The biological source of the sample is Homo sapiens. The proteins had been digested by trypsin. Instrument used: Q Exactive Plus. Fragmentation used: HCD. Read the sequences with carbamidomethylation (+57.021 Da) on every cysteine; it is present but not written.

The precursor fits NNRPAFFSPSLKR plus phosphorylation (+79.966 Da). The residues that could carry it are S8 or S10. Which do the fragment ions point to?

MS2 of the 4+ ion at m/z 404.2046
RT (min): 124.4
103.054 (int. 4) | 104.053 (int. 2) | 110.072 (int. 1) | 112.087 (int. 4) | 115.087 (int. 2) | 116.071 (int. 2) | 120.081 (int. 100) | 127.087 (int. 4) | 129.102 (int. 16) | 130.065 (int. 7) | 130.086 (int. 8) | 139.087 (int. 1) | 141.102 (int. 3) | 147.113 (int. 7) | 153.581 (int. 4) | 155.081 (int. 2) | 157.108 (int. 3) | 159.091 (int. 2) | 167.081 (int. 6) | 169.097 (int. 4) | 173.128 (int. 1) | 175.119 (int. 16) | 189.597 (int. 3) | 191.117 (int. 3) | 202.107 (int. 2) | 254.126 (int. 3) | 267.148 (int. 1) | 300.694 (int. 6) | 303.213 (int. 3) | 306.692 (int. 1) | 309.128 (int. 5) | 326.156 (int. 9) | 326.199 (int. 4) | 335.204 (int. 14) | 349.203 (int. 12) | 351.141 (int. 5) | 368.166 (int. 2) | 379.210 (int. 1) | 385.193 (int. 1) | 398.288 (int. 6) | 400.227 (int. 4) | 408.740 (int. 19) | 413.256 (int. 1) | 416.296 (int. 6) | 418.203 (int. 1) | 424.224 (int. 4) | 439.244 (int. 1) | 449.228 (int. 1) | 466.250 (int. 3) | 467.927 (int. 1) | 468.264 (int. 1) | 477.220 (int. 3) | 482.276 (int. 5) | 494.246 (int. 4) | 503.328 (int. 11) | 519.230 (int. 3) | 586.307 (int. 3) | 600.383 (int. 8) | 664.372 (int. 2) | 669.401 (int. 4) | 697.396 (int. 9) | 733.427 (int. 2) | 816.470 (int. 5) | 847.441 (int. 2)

Looking at y5^2 at 300.694, y4 at 503.328 and y5 at 600.383, the match is with S8, not with S10. The site is S8: NNRPAFFS[+79.9663]PSLKR.

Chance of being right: 99%
Assigned peaks: 112.087 imm(R-17) | 120.081 imm(F) | 141.102 int. PA-28 | 157.108 y1-18 | 169.097 int. PA | 175.119 y1 | 300.694 y5^2 | 303.213 y2 | 335.204 y6-98^2 | 368.166 b3-17 | 385.193 b3 | 398.288 y3-18 | 408.740 y7-98^2 | 416.296 y3 | 482.276 y8-98^2 | 503.328 y4 | 600.383 y5 | 669.401 y6-98 | 816.470 y7-98